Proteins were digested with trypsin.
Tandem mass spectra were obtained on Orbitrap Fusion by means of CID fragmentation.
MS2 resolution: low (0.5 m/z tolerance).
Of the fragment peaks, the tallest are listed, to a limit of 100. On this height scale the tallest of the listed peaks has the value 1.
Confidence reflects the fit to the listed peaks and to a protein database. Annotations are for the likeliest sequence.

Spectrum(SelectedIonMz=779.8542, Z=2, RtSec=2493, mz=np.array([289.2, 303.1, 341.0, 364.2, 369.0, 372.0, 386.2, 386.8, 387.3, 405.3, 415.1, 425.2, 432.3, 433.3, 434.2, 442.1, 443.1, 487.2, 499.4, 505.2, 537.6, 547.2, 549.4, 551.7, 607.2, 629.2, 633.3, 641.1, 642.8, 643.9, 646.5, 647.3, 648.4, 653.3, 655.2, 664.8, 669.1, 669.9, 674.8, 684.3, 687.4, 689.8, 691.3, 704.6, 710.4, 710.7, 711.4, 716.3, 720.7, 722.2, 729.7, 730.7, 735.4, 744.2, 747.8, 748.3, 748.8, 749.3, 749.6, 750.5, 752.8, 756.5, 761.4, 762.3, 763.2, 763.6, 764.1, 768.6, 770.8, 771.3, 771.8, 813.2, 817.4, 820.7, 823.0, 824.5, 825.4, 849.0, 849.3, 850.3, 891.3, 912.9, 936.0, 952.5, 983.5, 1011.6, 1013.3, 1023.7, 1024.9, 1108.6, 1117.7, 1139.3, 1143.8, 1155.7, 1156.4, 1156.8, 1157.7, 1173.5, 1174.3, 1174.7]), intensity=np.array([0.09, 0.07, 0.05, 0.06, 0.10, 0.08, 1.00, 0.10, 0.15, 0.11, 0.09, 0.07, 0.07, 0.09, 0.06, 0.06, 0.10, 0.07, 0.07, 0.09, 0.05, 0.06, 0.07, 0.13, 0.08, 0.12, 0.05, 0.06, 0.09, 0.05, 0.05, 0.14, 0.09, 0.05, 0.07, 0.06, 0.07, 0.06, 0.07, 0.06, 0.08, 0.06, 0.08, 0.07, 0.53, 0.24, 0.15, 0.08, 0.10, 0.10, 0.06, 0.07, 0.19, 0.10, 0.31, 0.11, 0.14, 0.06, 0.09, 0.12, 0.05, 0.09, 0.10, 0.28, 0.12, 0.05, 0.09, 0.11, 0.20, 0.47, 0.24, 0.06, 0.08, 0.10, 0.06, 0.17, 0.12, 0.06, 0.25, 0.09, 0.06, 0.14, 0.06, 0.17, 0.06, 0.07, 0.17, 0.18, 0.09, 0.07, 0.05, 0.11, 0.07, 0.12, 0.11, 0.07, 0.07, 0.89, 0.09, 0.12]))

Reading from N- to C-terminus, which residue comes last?
Arginine, written R.

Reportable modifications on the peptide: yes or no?
Yes, modified as follows: oxidation on M1.

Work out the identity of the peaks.
289.2: y2 +NR, 386.2: y3 +P, 499.4: y4 +L, 710.4: y6 +PN, 824.5: y7 +N, 952.5: y8 +Q, 1023.7: y9 +A, 405.3: b3 +M(+15.99)QE, 607.2: b5 +MA, 735.4: b6 +Q, 849.3: b7 +N, 1173.5: b10 +PNL, 1156.4: b10-NH3, 771.3: parent-H2O++, 825.4: y7 iso1, 850.3: b7 iso1

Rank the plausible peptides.
M(+15.99)QEMAQNPNLPNR - 85%; else MQEM(+15.99)AQNPNLPNR - 15%

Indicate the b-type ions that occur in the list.
b3, b5, b6, b7 and b10.

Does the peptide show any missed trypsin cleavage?
Zero.

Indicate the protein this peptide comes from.
Eukaryotic translation initiation factor 4 gamma 2 (AB1Y20_001368, A0AB34K842), residues 829 to 841.

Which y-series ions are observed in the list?
y2, y3, y4, y6, y7, y8 and y9.